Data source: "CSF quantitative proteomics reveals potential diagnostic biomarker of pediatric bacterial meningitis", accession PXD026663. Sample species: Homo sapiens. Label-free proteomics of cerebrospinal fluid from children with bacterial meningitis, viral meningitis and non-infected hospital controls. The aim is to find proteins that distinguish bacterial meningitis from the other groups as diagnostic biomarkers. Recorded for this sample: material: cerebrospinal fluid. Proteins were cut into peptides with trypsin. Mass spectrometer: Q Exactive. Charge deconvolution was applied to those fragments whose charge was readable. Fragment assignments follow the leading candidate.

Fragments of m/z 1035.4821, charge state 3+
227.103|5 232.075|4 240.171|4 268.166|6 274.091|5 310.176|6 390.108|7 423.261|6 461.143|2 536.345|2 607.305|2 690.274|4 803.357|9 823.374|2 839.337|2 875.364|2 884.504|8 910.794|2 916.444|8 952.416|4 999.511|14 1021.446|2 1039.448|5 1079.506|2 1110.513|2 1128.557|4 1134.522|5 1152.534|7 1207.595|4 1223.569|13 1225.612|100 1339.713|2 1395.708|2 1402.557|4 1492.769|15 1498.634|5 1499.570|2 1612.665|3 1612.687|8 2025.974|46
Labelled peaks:
- 310.176: y(2)
- 423.261: y(3)
- 536.345: y(4)
- 999.511: y(8)
- 1128.557: y(9)
- 1225.612: y(10)
- 1395.708: y(12)
- 1492.769: y(13)
- 607.305: b(5)
- 823.374: b(7)
- 952.416: b(8)
- 1039.448: b(9)
- 1152.534: b(10)
- 1223.569: b(11)
- 1498.634: b(13)
- 1612.665: b(14)
- 1207.595: y(10)-H2O
- 1021.446: b(9)-H2O
- 1134.522: b(10)-H2O
- 875.364: b(16)-NH3^2
- 227.103: int PE
- 232.075: int AC[+57.0215]
- 268.166: int PGL
- 390.108: int C[+57.0215]DN
- 461.143: int AC[+57.0215]DN
- 690.274: int PEN[+0.9840]GYQ
Assignment: LPHC[+57.0215]VSEESLAC[+57.0215]DNPGLPEN[+0.9840]GYQILYK (0.85) or LPHC[+57.0215]VSEESLAC[+57.0215]DNPGLPENGYQ[+0.9840]ILYK (0.05)
Same sequence; the site is what is uncertain.
Theoretical neutral mass: 3103.4267 Da
Precursor error: -0.7 ppm
Matched intensity: 69%
Source protein: Seizure 6-like protein (SEZ6L, Q9BYH1)
Protein's organism: Homo sapiens
Precursor neutral mass: 3103.424 Da